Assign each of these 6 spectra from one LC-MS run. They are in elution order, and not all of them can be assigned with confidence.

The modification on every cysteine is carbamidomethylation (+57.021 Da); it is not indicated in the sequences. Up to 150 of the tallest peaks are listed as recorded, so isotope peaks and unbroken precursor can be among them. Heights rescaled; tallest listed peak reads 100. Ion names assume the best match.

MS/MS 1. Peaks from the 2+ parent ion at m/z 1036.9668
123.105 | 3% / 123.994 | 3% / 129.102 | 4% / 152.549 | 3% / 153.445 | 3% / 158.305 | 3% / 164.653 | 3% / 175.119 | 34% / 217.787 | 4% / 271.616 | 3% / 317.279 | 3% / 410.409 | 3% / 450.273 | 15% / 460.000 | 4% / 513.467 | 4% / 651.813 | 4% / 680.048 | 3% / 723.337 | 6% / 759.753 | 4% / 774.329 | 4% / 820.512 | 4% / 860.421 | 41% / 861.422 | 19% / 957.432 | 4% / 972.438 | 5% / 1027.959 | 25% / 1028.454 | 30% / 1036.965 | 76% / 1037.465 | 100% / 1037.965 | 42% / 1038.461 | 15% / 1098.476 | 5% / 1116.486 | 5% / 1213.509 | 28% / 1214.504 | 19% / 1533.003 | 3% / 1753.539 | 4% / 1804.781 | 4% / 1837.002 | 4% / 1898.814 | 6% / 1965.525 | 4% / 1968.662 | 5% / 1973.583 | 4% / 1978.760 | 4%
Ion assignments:
y1: 175.119
y9: 860.421
y15^2+: 723.337
y21^2+: 972.438
b12: 1098.476
b13: 1213.509
b21: 1898.814
y10-18: 957.432
precursor-18^2+: 1027.959
precursor^2+: 1036.965
y9 M+1: 861.422
precursor-18^2+ M+1: 1028.454
precursor^2+ M+1: 1037.465
precursor^2+ M+2: 1037.965
precursor^2+ M+3: 1038.461
b13 M+1: 1214.504
Leading candidate: EGAP(+15.99)GAEGSP(+15.99)GRDGSP(+15.99)GAKGDR
Confidence in the match: outside chance

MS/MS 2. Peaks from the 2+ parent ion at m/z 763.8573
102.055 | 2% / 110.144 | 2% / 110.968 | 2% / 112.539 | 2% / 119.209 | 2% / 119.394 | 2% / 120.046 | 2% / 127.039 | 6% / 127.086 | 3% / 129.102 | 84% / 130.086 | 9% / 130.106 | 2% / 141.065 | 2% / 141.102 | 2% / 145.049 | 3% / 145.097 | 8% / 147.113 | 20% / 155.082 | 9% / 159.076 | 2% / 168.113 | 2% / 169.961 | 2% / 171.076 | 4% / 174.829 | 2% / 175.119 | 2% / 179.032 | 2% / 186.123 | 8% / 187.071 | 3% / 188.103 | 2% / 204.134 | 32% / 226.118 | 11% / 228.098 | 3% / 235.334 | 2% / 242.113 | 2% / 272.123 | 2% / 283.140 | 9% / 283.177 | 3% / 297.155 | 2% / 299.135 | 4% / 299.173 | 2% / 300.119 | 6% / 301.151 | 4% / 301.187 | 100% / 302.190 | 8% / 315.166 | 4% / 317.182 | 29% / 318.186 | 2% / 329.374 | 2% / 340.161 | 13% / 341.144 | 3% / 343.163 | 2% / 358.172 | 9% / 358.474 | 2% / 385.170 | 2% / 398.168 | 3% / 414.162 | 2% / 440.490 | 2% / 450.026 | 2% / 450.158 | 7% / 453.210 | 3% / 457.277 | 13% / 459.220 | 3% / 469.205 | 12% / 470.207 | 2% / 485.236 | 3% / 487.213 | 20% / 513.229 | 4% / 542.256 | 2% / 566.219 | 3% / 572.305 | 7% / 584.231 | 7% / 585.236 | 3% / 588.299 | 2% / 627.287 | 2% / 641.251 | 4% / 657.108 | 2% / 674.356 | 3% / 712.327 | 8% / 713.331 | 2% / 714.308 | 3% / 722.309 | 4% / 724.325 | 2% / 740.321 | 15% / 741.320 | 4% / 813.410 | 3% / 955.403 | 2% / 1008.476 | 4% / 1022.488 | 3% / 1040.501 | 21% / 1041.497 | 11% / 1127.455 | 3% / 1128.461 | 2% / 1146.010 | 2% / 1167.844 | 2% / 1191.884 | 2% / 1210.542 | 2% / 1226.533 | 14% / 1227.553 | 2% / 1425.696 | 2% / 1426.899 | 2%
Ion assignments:
y1: 147.113
y2: 204.134
y3: 301.187
y5: 457.277
y6: 572.305
y9: 813.410
y12: 1040.501
b3: 301.151
b4: 358.172
b5: 487.213
b8: 714.308
b11: 955.403
b13: 1127.455
b14: 1226.533
y1-18: 129.102
y1-17: 130.086
y2-18: 186.123
y3-18: 283.177
y12-18: 1022.488
b3-18: 283.140
b4-18: 340.161
b4-17: 341.144
b5-18: 469.205
a5: 459.220
PG-28 internal: 127.086
PG internal: 155.082
GE-28 internal: 159.076
P(+15.99)G internal: 171.076
GE internal: 187.071
P(+15.99)GG internal: 228.098
P(+15.99)GA internal: 242.113
DGV internal: 272.123
KGE-18 internal: 297.155
GP(+15.99)GA internal: 299.135
GEP(+15.99) internal: 300.119
KGE internal: 315.166
ADGV internal: 343.163
P(+15.99)GGP(+15.99)G internal: 398.168
P(+15.99)GADG internal: 414.162
P(+15.99)GADGV internal: 513.229
E immonium: 102.055
y1-18 M+1: 130.106
y3 M+1: 302.190
b5-18 M+1: 470.207
y12 M+1: 1041.497
b13 M+1: 1128.461
Leading candidate: GDKGEP(+15.99)GGP(+15.99)GADGVPGK
Confidence in the match: favoured

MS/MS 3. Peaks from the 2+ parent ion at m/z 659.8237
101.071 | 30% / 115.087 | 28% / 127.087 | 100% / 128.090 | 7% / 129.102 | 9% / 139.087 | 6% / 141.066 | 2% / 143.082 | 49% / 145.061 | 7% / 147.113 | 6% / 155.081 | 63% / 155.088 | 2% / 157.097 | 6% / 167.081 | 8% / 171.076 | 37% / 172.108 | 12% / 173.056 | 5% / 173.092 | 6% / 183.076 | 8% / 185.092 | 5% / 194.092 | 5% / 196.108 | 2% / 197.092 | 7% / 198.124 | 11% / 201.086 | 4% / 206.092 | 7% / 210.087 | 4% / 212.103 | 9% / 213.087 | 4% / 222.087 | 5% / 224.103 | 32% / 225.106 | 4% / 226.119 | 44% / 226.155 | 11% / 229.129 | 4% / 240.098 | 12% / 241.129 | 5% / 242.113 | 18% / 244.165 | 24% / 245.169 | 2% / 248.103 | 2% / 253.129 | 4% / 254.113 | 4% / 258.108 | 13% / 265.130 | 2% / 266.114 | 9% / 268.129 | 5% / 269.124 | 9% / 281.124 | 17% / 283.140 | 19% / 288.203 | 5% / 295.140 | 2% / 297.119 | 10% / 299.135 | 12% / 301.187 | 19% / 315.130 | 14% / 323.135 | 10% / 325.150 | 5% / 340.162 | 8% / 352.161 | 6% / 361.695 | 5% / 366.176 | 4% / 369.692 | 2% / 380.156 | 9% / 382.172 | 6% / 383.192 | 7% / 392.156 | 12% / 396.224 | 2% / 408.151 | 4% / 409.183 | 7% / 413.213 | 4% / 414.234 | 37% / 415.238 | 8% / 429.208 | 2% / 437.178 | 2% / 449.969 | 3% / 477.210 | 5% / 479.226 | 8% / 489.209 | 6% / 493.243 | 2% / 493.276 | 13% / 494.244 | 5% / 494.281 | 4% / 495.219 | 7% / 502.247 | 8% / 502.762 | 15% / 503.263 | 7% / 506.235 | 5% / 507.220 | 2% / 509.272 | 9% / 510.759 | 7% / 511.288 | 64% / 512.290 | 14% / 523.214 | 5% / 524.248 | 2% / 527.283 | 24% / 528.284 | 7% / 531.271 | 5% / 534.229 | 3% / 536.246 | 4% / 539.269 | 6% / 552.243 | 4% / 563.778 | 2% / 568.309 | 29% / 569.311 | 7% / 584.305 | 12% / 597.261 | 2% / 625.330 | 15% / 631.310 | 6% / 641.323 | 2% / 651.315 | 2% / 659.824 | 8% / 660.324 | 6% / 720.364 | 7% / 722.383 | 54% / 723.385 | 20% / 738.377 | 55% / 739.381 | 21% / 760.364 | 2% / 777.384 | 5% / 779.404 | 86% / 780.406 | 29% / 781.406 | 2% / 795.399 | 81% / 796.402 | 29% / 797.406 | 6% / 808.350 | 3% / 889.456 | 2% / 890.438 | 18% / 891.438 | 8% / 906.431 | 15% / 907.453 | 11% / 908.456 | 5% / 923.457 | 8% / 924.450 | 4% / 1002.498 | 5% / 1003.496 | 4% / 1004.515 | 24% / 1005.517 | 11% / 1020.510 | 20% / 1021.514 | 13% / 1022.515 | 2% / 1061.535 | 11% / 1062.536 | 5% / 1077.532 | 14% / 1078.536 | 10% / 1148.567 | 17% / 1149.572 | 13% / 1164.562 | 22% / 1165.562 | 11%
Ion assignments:
y1: 147.113
y2: 244.165
y3: 301.187
y4: 414.234
y5: 511.288
y6: 568.309
y7: 625.330
y8: 738.377
y8^2+: 369.692
y9: 795.399
y10: 923.457
y11: 1020.510
y11^2+: 510.759
y12: 1077.532
y12^2+: 539.269
y13: 1164.562
y14^2+: 631.310
b2: 155.081
b3: 242.113
b4: 299.135
b6: 524.248
b10: 808.350
y1-18: 129.102
y2-18: 226.155
y4-18: 396.224
y10-17: 906.431
y11-17^2+: 502.247
b3-18: 224.103
b4-18: 281.124
b6-18: 506.235
b6-17: 507.220
a2: 127.087
precursor-17^2+: 651.315
precursor^2+: 659.824
GP(+15.99)-28 internal: 143.082
SG internal: 145.061
PS-28 internal: 157.097
PS-18 internal: 167.081
GP(+15.99) internal: 171.076
PS internal: 185.092
PQ-28 internal: 198.124
GGP internal: 212.103
PQ internal: 226.119
GPP(+15.99) internal: 268.129
GPQ internal: 283.140
P(+15.99)GGP internal: 325.150
GPQG internal: 340.162
P(+15.99)GGPP(+15.99)G internal: 495.219
Q immonium: 101.071
a2 M+1: 128.090
b3-18 M+1: 225.106
y2 M+1: 245.169
y4 M+1: 415.238
y5 M+1: 512.290
y6 M+1: 569.311
precursor^2+ M+1: 660.324
y8 M+1: 739.381
y9 M+1: 796.402
y9 M+2: 797.406
y11 M+1: 1021.514
y11 M+2: 1022.515
y12 M+1: 1078.536
y13 M+1: 1165.562
Leading candidate: GPSGPQGP(+15.99)GGPP(+15.99)GPK
Confidence in the match: favoured

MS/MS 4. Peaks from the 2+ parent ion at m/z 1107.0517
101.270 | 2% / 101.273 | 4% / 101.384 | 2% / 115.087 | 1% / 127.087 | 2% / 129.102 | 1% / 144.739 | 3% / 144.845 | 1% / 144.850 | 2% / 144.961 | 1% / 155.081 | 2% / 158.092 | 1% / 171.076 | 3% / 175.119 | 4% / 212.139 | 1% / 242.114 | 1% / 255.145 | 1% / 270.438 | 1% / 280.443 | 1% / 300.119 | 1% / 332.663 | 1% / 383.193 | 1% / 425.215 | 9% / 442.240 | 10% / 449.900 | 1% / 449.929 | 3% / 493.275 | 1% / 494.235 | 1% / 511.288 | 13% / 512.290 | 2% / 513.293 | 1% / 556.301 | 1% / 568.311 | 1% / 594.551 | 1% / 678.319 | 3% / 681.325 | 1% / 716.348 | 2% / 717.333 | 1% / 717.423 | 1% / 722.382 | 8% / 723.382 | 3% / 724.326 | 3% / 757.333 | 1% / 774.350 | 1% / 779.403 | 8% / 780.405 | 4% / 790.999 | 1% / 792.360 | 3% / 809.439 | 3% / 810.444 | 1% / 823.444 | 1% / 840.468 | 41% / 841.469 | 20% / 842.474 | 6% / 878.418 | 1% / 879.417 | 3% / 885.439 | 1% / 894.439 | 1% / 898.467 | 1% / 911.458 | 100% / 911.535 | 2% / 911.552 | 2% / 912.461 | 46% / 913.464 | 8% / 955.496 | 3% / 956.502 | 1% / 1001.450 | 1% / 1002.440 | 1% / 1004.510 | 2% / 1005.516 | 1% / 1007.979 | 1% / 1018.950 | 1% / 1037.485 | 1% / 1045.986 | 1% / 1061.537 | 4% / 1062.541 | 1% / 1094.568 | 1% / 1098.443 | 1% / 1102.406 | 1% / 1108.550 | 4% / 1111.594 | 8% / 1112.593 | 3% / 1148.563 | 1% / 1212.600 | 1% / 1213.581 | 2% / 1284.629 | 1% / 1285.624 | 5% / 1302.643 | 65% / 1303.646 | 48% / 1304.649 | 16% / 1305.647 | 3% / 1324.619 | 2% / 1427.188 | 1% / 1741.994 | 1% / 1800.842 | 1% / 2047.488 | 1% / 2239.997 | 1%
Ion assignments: none
Leading candidate: unassigned

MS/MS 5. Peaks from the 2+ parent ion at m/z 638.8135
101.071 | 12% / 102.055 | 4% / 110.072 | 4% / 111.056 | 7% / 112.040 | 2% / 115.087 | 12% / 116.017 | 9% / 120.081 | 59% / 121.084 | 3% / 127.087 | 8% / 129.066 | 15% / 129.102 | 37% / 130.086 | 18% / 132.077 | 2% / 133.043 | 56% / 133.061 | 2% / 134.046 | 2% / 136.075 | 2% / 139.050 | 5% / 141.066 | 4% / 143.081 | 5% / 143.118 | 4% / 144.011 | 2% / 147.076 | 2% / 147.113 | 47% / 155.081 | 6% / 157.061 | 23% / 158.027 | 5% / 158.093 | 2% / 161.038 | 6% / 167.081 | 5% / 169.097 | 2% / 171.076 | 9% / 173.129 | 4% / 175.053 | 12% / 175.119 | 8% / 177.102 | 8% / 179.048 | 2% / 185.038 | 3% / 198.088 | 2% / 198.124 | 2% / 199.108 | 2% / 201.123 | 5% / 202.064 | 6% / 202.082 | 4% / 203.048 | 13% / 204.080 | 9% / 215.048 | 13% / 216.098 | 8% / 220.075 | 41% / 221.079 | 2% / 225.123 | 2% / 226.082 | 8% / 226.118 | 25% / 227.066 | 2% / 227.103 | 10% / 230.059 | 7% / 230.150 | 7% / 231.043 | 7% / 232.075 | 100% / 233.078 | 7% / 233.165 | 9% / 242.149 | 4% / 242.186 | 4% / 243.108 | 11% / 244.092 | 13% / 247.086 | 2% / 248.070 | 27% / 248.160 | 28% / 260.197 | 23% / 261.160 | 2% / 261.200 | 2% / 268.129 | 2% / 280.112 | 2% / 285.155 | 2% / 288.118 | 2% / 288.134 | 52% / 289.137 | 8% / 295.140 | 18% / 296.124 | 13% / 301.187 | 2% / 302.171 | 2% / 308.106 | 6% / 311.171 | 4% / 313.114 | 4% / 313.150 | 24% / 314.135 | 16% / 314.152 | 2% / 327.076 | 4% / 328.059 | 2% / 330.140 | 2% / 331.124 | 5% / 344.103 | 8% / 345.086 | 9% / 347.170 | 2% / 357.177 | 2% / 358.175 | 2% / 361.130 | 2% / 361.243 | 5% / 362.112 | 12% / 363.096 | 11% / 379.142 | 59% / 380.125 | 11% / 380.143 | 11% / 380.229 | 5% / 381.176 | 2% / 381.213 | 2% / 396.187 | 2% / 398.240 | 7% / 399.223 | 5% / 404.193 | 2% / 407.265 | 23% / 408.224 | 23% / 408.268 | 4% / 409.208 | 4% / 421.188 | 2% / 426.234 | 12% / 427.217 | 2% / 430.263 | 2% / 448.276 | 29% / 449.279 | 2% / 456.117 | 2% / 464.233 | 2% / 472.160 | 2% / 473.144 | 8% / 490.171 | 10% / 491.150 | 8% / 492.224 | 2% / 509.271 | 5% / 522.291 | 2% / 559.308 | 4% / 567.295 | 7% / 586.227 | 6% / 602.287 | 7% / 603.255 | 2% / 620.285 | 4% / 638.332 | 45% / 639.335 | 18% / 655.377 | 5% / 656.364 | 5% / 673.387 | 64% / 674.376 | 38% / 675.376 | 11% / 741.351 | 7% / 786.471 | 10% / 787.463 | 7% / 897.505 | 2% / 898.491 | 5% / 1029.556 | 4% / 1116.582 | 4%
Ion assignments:
y1: 147.113
y2: 248.160
y3: 361.243
y4: 448.276
y6: 673.387
y7: 786.471
y9: 1029.556
y10: 1116.582
b2: 248.070
b3: 362.112
b4: 491.150
y1-18: 129.102
y1-17: 130.086
y2-18: 230.150
y4-18: 430.263
y5-17: 559.308
y6-18: 655.377
y6-17: 656.364
y8-18: 897.505
y8-17: 898.491
b2-18: 230.059
b3-18: 344.103
b3-17: 345.086
b4-18: 473.144
b5-18: 586.227
a1: 133.043
a2: 220.075
PQS-18 internal: 295.140
SIT internal: 302.171
SNQ(+0.98)-18 internal: 313.114
PQS internal: 313.150
SNQ(+0.98) internal: 331.124
NQ(+0.98)L internal: 357.177
LPQS internal: 426.234
Q immonium: 101.071
a1 M+1: 134.046
a2 M+1: 221.079
PQS internal M+1: 314.152
y4 M+1: 449.279
Leading candidate: CSNQ(+0.98)LPQSITK
Confidence in the match: uncertain
Alternative assignments: CSNQLPQ(+0.98)SITK, outside chance; CSN(+0.98)QLPQSITK, outside chance

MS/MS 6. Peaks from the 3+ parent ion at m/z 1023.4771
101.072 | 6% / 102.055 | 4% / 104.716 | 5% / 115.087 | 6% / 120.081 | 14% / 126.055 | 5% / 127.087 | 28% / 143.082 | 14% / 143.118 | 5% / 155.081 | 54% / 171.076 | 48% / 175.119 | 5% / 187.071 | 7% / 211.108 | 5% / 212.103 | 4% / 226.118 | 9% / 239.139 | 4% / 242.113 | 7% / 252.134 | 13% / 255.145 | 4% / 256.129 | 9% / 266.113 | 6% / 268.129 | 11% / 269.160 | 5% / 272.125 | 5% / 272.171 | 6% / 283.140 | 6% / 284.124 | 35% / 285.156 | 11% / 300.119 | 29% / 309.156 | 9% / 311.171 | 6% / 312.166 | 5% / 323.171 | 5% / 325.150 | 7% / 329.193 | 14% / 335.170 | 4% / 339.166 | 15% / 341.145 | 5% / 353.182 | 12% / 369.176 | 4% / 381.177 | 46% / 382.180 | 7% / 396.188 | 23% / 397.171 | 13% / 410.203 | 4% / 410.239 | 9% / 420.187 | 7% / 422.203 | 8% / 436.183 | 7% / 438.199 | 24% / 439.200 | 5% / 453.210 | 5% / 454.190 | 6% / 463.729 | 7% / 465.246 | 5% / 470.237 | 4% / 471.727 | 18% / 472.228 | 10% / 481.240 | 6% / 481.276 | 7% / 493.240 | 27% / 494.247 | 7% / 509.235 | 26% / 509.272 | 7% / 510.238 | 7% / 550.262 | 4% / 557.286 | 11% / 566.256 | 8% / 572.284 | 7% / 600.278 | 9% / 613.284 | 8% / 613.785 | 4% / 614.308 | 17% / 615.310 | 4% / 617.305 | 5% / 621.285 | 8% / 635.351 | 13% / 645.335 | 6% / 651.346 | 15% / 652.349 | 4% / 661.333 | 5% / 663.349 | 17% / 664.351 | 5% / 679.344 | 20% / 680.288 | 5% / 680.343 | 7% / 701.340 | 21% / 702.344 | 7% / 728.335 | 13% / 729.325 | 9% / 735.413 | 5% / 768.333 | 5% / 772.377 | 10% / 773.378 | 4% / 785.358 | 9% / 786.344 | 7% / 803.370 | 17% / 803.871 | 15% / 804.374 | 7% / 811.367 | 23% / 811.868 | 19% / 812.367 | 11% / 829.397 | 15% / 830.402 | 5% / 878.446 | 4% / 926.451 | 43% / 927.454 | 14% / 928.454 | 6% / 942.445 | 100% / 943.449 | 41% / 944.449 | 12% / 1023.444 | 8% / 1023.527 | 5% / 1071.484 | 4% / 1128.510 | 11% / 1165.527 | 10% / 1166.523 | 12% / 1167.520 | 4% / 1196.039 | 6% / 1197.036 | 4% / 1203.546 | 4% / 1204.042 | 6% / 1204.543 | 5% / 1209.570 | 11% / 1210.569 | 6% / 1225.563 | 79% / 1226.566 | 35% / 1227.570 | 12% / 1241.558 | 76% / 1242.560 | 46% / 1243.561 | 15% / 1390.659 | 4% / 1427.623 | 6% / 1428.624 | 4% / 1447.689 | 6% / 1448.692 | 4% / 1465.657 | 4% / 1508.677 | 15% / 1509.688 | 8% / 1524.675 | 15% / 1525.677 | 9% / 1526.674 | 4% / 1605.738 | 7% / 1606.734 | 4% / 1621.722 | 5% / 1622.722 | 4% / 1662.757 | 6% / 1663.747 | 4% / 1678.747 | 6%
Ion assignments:
y1: 175.119
y2: 272.171
y3: 329.193
y5: 557.286
y6: 614.308
y7: 701.340
y8: 772.377
y9: 829.397
y10: 942.445
y10^2+: 471.727
y11: 1071.484
y12: 1128.510
y13: 1241.558
y13^2+: 621.285
y15: 1427.623
y16: 1524.675
y17: 1621.722
y17^2+: 811.367
y18: 1678.747
y25^2+: 1203.546
b8: 663.349
b16: 1447.689
y2-17: 255.145
y3-17: 312.166
b4-18: 323.171
b8-18: 645.335
a2: 143.118
a8: 635.351
PGA internal: 226.118
GAP(+15.99) internal: 242.113
GPP internal: 252.134
PGE-18 internal: 266.113
P(+15.99)GP internal: 268.129
GPQ internal: 283.140
PGE internal: 284.124
GEP(+15.99) internal: 300.119
GPPG internal: 309.156
PGAP(+15.99) internal: 339.166
PPGE internal: 381.177
P(+15.99)GPQ internal: 396.188
PGEP(+15.99) internal: 397.171
P(+15.99)GPPG internal: 422.203
P(+15.99)GPQG internal: 453.210
PGEP(+15.99)G internal: 454.190
P(+15.99)GPPGA internal: 493.240
P(+15.99)GPQGF internal: 600.278
Q immonium: 101.072
E immonium: 102.055
F immonium: 120.081
PPGE internal M+1: 382.180
y10^2+ M+1: 472.228
P(+15.99)GPPGA internal M+1: 494.247
y6 M+1: 615.310
b8 M+1: 664.351
y7 M+1: 702.344
y8 M+1: 773.378
y17^2+ M+1: 811.868
y17^2+ M+2: 812.367
y9 M+1: 830.402
y10 M+1: 943.449
y10 M+2: 944.449
y25^2+ M+1: 1204.042
y25^2+ M+2: 1204.543
y13 M+1: 1242.560
y13 M+2: 1243.561
y15 M+1: 1428.624
b16 M+1: 1448.692
y16 M+1: 1525.677
y16 M+2: 1526.674
y17 M+1: 1622.722
Leading candidate: GLP(+15.99)GPPGAP(+15.99)GPQGFQGPPGEP(+15.99)GEP(+15.99)GASGPMGPR
Confidence in the match: uncertain
Alternative assignments: GLP(+15.99)GPPGAP(+15.99)GPQGFQGPP(+15.99)GEPGEP(+15.99)GASGPMGPR, outside chance

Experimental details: The origin of the sample is Homo sapiens. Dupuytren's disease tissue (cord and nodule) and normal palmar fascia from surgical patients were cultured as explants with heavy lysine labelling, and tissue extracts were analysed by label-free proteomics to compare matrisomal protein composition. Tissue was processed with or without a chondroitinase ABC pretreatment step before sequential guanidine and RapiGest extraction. Recorded for this sample: material: normal palmar fascia explant tissue; clinical group: normal (carpal tunnel surgery control). Proteolysis: trypsin. Instrument for these spectra: Q Exactive.